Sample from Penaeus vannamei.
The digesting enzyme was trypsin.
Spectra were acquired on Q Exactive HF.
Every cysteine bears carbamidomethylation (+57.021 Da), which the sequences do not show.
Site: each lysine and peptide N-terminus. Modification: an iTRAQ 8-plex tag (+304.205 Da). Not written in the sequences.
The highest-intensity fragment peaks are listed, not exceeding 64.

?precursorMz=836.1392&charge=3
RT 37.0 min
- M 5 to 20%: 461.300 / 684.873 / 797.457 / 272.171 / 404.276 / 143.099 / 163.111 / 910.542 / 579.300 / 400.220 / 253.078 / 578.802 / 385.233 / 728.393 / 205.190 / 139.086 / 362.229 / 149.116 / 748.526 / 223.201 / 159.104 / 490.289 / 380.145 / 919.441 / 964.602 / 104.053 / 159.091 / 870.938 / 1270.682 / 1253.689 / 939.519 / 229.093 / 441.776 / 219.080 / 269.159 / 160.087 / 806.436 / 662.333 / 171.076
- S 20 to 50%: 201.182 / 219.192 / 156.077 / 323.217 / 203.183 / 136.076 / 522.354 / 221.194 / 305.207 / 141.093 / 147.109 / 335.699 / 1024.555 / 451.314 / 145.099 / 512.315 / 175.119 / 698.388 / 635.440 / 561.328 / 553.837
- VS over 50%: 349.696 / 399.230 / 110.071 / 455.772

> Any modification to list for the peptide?
None.

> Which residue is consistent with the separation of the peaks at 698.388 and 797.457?
Gap 99.069: valine (V), residue mass 99.068.

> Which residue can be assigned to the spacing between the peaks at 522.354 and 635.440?
With a residue mass of 113.084, leucine or isoleucine (L/I) matches the gap of 113.086.

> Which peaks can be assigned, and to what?
mz,ion
349.70,b4++
399.23,b5++
110.07,imm(H)
455.77,b6++
522.35,y2
512.32,b7++
698.39,b4
635.44,y3
561.33,b3
553.84,b8-H2O++
684.87,b10++
797.46,b5
910.54,b6
728.39,b11++
362.23,b1
748.53,y4
490.29,b2
964.60,y6
870.94,b14-H2O++
1253.69,y9

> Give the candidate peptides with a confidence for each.
GQAHVILTEDSSSEIIKA (confidence 99%)